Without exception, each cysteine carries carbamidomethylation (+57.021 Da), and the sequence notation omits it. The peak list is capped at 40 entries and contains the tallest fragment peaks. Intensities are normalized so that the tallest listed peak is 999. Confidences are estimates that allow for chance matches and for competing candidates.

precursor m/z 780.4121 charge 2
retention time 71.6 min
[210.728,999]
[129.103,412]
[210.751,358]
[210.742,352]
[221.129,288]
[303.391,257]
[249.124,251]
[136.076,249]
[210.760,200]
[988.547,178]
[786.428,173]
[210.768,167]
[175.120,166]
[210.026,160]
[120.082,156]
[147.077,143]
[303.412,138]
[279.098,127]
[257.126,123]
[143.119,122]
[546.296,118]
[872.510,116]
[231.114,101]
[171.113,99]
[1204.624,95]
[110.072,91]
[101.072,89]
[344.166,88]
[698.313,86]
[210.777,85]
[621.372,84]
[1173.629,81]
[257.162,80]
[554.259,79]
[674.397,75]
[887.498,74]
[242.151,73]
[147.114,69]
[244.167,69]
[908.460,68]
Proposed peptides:
  VAGGASETGGVKPM(ox)VIA (0.90)
PTMs: oxidation on M14
Calculated monoisotopic mass: 1558.8025 Da
Share of listed intensity explained: 12%
Residues whose order the peaks leave open: V1-A2, G3-A5, S6-E7, G9-V11, P13-A17
Annotation: a2 (143.119), b2 (171.113), y5 (546.296), b7-H2O (554.259), y6 (674.397), y9 (887.498), y10 (988.547), y12 (1204.624)

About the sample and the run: Organism of origin: Drosophila melanogaster. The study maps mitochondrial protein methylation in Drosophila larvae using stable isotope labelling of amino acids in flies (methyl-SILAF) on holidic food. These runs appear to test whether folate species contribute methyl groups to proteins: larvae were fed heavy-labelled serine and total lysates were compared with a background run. Protein cleavage by trypsin. Frag. method: HCD.